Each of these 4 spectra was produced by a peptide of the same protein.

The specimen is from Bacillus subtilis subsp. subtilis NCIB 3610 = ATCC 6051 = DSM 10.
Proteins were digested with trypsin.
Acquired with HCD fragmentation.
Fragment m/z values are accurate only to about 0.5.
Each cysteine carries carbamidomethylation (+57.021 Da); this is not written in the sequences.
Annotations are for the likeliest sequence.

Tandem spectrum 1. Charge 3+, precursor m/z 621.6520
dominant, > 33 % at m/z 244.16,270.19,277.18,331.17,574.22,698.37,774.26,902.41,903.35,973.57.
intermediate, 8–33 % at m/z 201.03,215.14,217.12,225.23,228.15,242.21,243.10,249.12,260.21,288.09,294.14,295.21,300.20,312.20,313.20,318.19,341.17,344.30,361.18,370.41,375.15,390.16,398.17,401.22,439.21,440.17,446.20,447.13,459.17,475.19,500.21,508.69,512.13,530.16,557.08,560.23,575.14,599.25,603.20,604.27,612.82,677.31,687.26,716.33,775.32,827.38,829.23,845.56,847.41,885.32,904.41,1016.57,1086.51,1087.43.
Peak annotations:
- y2 +PK, 244.16
- y3 +S, 331.17
- y4 +D, 446.20
- y5 +Q, 574.22
- y6 +L, 687.26
- y6 2+, 344.30
- y7 +S, 774.26
- y9 +IE, 1016.57
- y9 2+, 508.69
- y10 +A, 1087.43
- b3 +GIF, 318.19
- b5 +EL, 560.23
- b8 +SEA, 847.41
- y3-H2O, 313.20
- b3-H2O, 300.20
- y8 or y16 2+, 903.35
- y5 M+1, 575.14
- y7 M+1, 775.32
Candidate sequences: {"GIFELSEAIESLQDSPK": 0.99}

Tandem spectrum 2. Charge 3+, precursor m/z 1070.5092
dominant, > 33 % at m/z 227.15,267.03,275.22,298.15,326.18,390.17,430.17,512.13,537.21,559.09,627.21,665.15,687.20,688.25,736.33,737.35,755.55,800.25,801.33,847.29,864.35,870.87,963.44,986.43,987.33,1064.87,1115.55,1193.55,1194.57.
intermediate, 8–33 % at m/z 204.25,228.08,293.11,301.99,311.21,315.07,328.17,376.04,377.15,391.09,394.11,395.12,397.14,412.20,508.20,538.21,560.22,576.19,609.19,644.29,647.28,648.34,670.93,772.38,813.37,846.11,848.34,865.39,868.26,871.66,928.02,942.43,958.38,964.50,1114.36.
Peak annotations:
- y2 +GK, 204.25
- y3 +A, 275.22
- y4 +D, 390.17
- y5 +F, 537.21
- y6 +Q, 665.15
- y7 +A, 736.33
- y8 +Q, 864.35
- y9 +V, 963.44
- y11 +ET, 1193.55
- b2 +YE, 293.11
- b3 +H, 430.17
- b4 +E, 559.09
- b5 +Q, 687.20
- b6 +I, 800.25
- b7 +W, 986.43
- b8 +K, 1114.36
- b10 2+ +PE, 670.93
- b13 2+ +VAD, 813.37
- b14 2+ +D, 870.87
- y6-H2O, 647.28
- y6-NH3, 648.34
- b3-H2O, 412.20
- a7, 958.38
- y5 M+1, 538.21
- b4 M+1, 560.22
- b5 M+1, 688.25
- y7 M+1, 737.35
- b6 M+1, 801.33
- y8 M+1, 865.39
- y9 M+1, 964.50
- b7 M+1, 987.33
Candidate sequences: {"YEHEQIWKPEVADDLYETVQAQFDAGK": 0.99}

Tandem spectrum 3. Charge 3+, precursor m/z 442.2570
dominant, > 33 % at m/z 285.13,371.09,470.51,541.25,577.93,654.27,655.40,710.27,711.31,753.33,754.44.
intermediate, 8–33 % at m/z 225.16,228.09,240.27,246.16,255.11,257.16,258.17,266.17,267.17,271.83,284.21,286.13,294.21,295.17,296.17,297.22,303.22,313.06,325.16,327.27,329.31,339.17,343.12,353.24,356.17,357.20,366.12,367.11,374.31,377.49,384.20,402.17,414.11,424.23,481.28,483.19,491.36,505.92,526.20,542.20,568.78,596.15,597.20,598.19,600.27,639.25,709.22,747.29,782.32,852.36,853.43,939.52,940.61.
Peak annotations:
- y2 +HK, 284.21
- y3 +S, 371.09
- y5 +AV, 541.25
- y6 +L, 654.27
- y7 +V, 753.33
- y7 2+, 377.49
- y8 +V, 852.36
- y8 3+, 285.13
- y9 +S, 939.52
- y9 2+, 470.51
- y10 2+ +A, 505.92
- y12 2+ +GS, 577.93
- b3 +AVG, 228.09
- y5 M+1, 542.20
- y6 M+1, 655.40
- y7 M+1, 754.44
- y9 M+1, 940.61
Candidate sequences: {"AVGSASVVLAVSHK": 0.99}

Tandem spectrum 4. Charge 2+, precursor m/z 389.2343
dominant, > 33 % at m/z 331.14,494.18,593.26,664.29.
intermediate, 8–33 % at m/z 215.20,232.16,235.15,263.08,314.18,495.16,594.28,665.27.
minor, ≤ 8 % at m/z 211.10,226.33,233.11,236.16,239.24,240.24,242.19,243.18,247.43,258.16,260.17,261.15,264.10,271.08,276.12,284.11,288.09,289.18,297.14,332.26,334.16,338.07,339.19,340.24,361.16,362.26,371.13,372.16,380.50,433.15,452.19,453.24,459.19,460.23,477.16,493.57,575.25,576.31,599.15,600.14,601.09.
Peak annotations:
- y2 +GR, 232.16
- y3 +V, 331.14
- y4 +Y, 494.18
- y5 +V, 593.26
- y6 +A, 664.29
- b3 +LAV, 284.11
- y3-NH3, 314.18
- y4-NH3, 477.16
- y5-NH3, 576.31
- y4 M+1, 495.16
- y5 M+1, 594.28
- y6 M+1, 665.27
Candidate sequences: {"LAVYVGR": 0.99}

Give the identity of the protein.
Putative teichuronic acid biosynthesis glycosyltransferase TuaC (tuaC, O32272).

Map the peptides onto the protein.
AVGSASVVLAVSHK (161-174), LAVYVGR (221-227), GIFELSEAIESLQDSPK (233-249), YEHEQIWKPEVADDLYETVQAQFDAGK (346-372).

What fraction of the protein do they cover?
Together they cover 65 out of 389 residues (17%).